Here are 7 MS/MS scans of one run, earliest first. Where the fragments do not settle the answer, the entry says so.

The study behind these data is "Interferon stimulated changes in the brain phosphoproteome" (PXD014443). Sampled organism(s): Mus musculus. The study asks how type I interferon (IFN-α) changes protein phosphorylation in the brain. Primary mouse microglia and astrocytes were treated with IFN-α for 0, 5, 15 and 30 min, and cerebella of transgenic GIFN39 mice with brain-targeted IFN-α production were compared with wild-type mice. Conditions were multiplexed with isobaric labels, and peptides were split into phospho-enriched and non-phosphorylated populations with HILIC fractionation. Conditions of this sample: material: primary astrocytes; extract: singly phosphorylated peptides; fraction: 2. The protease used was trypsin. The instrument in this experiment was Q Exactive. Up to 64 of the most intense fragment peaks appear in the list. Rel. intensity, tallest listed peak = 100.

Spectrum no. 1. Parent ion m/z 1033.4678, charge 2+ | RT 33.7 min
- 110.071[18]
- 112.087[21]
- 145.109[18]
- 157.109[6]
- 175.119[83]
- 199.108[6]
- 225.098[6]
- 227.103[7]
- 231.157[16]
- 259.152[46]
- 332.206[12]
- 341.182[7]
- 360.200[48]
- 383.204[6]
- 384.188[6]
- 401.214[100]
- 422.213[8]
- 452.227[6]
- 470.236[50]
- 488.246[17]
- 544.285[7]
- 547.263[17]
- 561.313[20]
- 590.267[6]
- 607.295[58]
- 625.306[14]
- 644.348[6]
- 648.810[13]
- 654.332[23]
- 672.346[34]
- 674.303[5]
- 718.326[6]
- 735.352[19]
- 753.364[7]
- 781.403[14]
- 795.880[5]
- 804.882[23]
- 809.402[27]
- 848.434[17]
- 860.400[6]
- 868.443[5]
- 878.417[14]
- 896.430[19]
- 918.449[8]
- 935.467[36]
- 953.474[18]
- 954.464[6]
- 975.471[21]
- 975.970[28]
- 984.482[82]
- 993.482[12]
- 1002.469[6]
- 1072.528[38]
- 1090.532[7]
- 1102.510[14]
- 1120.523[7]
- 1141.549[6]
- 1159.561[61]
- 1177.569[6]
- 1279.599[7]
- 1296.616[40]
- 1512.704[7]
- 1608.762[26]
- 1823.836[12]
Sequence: (itraq4)-NTPSQHSHSIQHS(ph)PER
Posterior probability: 0.50
Alternative assignments: (itraq4)-NTPSQHSHS(ph)IQHSPER, 0.35; (itraq4)-NTPSQHS(ph)HSIQHSPER, 0.10
Marked peaks, assuming the first:
imm. H	110.071
imm. R-NH3	112.087
whole tag	145.109
y1-H2O	157.109
y1	175.119
int TP	199.108
int HS	225.098
int PE	227.103
a1	231.157
b1	259.152
a2	332.206
b2	360.200
y3-H2O	383.204
y3-NH3	384.188
y3	401.214
y4-H3PO4	470.236
b4	544.285
y5-H3PO4	607.295
a5	644.348
y11-H3PO4²⁺	648.810
b5-H2O	654.332
b5	672.346
int PSQHSH	674.303
y6-H3PO4	735.352
a6	781.403
y14-H3PO4²⁺	804.882
b6	809.402
y7-H3PO4	848.434
a7	868.443
b7-H2O	878.417
b7	896.430
y8-H3PO4	935.467
prec-H3PO4²⁺	984.482
y9-H3PO4	1072.528
b9-H2O	1102.510
b9	1120.523
y10-H3PO4	1159.561
y11-H3PO4	1296.616
y14-H3PO4	1608.762

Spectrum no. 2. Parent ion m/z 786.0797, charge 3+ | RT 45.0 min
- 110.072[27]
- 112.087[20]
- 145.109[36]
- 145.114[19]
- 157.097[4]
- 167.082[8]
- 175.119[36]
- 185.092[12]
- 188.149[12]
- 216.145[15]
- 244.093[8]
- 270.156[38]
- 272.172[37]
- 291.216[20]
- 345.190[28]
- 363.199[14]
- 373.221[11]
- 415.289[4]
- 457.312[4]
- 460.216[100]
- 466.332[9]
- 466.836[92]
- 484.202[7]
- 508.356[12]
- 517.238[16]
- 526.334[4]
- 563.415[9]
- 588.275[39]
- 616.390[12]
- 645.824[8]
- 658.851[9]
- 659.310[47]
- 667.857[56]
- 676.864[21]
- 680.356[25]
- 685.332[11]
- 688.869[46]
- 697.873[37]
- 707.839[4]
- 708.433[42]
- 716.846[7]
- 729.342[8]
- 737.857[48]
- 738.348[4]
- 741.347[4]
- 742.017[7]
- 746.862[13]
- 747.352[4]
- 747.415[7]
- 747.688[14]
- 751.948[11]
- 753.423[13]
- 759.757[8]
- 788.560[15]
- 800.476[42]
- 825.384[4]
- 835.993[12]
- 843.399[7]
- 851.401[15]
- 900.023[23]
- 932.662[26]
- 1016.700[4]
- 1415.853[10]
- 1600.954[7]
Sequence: (itraq4)-AEDGAAPSPSSET(ph)PK(itraq4)K(itraq4)K(itraq4)
Posterior probability: 0.95
Precursor mass error: +0.1 ppm
Marked peaks:
whole tag	145.109
int PS-CO	157.097
int PS-H2O	167.082
int PS	185.092
a1	188.149
b1	216.145
int DGA	244.093
y1	291.216
b2	345.190
b3	460.216
y4²⁺	466.836
y5-H3PO4²⁺	508.356
b4	517.238
y2	563.415
b5	588.275
y7-H3PO4²⁺	616.390
b6	659.310
y9-H3PO4²⁺	708.433
b7-H2O	738.348
y10-H3PO4²⁺	751.948
prec-H3PO4³⁺	753.423
y11-H3PO4²⁺	800.476
b8-H2O	825.384
y12-H3PO4²⁺	835.993
b8	843.399
y14-H3PO4²⁺	900.023
y4	932.662
y9-H3PO4	1415.853

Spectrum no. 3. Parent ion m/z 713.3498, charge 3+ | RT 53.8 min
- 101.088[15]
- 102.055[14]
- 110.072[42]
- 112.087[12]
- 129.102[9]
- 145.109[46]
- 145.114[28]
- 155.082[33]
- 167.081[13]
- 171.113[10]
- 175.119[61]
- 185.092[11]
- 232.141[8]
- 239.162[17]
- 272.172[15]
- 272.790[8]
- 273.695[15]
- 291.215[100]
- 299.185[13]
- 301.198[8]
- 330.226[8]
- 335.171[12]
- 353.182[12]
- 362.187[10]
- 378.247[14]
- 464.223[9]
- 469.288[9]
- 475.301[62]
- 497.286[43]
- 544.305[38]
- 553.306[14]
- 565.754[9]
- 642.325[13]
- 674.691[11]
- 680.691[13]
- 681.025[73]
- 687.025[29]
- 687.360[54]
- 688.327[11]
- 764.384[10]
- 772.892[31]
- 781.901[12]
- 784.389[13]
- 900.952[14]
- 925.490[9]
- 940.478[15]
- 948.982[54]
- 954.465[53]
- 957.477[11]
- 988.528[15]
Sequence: (itraq4)-PGPTPSGTNVGSSGRS(ph)PSK(itraq4)
Posterior probability: 0.65
Alternative assignments: (itraq4)-PGPTPS(ph)GTNVGSSGRSPSK(itraq4), 0.15
Marked peaks, assuming the first:
imm. R-NH3	112.087
whole tag	145.109
y1	291.215
b2	299.185
int GPTP	353.182
y2	378.247
a4	469.288
y3	475.301
b4	497.286
y10-H3PO4²⁺	544.305
prec-H3PO4³⁺	680.691
y9-H3PO4	988.528

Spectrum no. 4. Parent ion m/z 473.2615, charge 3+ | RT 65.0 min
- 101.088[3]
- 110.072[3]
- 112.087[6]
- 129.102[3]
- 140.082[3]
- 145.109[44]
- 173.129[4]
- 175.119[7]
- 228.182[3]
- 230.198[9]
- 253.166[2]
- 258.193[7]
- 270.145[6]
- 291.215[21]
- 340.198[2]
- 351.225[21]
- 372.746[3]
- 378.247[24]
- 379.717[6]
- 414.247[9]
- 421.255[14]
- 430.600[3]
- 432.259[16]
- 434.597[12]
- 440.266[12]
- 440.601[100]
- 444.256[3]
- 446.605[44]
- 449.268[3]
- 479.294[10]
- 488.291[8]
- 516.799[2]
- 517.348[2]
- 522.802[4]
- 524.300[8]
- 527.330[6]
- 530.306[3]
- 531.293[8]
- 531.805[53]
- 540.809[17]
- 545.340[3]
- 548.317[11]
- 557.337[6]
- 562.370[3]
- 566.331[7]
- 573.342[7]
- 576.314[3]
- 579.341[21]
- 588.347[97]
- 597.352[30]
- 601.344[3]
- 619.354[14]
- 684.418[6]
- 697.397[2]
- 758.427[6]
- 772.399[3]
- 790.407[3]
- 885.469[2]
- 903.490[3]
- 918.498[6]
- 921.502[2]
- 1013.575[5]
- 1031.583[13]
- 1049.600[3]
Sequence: (itraq4)-LSSLRAS(ph)TSK(itraq4)
Posterior probability: 0.99
Precursor mass error: +3.2 ppm
Marked peaks:
imm. R-NH3	112.087
whole tag	145.109
a1	230.198
b1	258.193
y1	291.215
b5²⁺	351.225
y2	378.247
b3-H2O	414.247
b7-H3PO4²⁺	421.255
b3	432.259
prec-H3PO4³⁺	440.601
int SSLR	444.256
y3	479.294
y8-H3PO4²⁺	488.291
a4	517.348
b4-H2O	527.330
y9-H3PO4²⁺	531.805
b4	545.340
y4-H3PO4	548.317
y5-H3PO4	619.354
b5-NH3	684.418

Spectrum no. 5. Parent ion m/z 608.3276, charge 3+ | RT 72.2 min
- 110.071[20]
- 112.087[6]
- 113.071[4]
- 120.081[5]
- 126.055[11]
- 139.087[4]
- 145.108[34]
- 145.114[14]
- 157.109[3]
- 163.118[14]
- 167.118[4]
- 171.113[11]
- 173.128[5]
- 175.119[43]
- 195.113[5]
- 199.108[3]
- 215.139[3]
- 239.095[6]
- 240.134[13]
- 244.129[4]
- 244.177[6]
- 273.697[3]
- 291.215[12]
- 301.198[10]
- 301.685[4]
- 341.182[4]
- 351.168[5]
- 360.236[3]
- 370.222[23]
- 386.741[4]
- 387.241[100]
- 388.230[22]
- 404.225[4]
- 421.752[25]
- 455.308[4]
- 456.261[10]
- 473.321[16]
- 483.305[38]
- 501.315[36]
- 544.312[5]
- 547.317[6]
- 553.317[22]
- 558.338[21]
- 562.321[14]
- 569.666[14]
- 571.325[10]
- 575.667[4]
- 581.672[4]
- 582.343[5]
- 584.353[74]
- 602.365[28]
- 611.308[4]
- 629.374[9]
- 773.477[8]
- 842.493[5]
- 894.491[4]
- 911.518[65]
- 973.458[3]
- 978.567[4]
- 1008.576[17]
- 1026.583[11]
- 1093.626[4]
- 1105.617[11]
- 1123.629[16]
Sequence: (itraq4)-VGSLTPPSS(ph)PK(itraq4)TQR
Posterior probability: 0.98
Precursor mass error: +0.9 ppm
Marked peaks:
imm. R-NH3	112.087
whole tag	145.108
y1-H2O	157.109
int PP-CO	167.118
int TP-CO	171.113
y1	175.119
int PP	195.113
int TP	199.108
int LT	215.139
b1	244.177
b2	301.198
a3	360.236
b3-H2O	370.222
y5²⁺	387.241
b3	388.230
y3	404.225
y6-H3PO4²⁺	421.752
a4	473.321
b4-H2O	483.305
b4	501.315
y9-H3PO4²⁺	562.321
prec-H3PO4³⁺	575.667
b5-H2O	584.353
b5	602.365
y9²⁺	611.308
y5	773.477
y6-H3PO4	842.493
y8-H3PO4	1026.583
y9-H3PO4	1123.629

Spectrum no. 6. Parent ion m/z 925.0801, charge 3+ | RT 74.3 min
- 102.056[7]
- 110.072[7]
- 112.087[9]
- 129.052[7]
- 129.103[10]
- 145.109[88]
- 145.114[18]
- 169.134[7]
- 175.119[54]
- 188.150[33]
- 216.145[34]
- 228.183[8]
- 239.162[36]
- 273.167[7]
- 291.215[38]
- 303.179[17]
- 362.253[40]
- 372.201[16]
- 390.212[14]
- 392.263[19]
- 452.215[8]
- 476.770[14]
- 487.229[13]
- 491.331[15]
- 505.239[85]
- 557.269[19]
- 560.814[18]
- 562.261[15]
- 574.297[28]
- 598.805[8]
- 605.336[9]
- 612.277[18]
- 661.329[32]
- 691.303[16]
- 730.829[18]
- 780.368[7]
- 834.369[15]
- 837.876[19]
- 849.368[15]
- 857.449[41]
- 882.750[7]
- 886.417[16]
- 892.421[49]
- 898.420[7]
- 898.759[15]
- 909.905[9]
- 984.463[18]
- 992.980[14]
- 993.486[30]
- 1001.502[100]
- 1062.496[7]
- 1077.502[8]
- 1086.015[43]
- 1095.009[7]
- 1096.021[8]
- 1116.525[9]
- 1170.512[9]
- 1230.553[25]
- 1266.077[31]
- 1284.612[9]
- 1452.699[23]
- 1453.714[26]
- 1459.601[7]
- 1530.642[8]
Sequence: (itraq4)-ASSDGEGTMSRPAS(ph)VDGSPVSPSTNR
Posterior probability: 0.98
Precursor mass error: +1.5 ppm
Marked peaks:
imm. E	102.056
imm. R-NH3	112.087
whole tag	145.109
y1	175.119
a1	188.150
b1	216.145
b2	303.179
b3-H2O	372.201
b3	390.212
b4-H2O	487.229
b4	505.239
y5-NH3	557.269
b5	562.261
y5	574.297
b11²⁺	612.277
y6	661.329
b6	691.303
b14-H3PO4²⁺	730.829
b15-H3PO4²⁺	780.368
b16-H3PO4²⁺	837.876
b8	849.368
y8	857.449
prec-H3PO4³⁺	892.421
b18-H3PO4²⁺	909.905
y20-H3PO4²⁺	992.980
y20-H3PO4²⁺ iso1	993.486
y10	1001.502
y22-H3PO4²⁺	1086.015
y11	1116.525
y25-H3PO4²⁺	1230.553
y13-H3PO4	1284.612
y15-H3PO4	1452.699
y15-H3PO4 iso1	1453.714

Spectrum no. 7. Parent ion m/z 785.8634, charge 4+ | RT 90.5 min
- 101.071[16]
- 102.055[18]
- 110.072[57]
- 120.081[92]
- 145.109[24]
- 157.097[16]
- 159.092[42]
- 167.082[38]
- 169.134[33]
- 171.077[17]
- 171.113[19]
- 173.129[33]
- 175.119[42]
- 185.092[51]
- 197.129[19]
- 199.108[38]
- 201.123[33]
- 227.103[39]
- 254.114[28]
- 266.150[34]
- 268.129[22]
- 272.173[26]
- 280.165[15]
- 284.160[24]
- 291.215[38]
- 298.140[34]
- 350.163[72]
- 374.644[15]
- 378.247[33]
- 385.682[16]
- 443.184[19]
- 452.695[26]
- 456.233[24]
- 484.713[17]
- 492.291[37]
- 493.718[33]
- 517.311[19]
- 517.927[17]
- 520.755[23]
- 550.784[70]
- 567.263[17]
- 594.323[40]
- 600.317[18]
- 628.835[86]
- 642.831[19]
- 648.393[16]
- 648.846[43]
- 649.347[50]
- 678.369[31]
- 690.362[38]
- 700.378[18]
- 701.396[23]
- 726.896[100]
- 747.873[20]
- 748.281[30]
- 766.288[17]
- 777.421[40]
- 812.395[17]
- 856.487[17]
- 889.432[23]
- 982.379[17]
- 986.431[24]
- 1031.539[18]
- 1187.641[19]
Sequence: (itraq4)-HS(ph)SETFSSTTTVTPVS(ph)PSFAHNSK(itraq4)R
Posterior probability: 0.40
Alternative assignments: (itraq4)-HSS(ph)ETFSSTTTVTPVS(ph)PSFAHNSK(itraq4)R, 0.25; (itraq4)-HSSET(ph)FSSTTTVTPVS(ph)PSFAHNSK(itraq4)R, 0.20
Marked peaks, assuming the first:
imm. E	102.055
imm. H	110.072
imm. F	120.081
whole tag	145.109
y1	175.119
b5-H2O²⁺	374.644
b4-H3PO4	567.263
y9²⁺	594.323
y10-H3PO4²⁺	628.835
y4	648.393
y11-H3PO4²⁺	678.369
y12-H3PO4²⁺	726.896
b5-H2O	748.281
b5	766.288
y13-H3PO4²⁺	777.421
y6	856.487
b7-H2O	982.379
y9	1187.641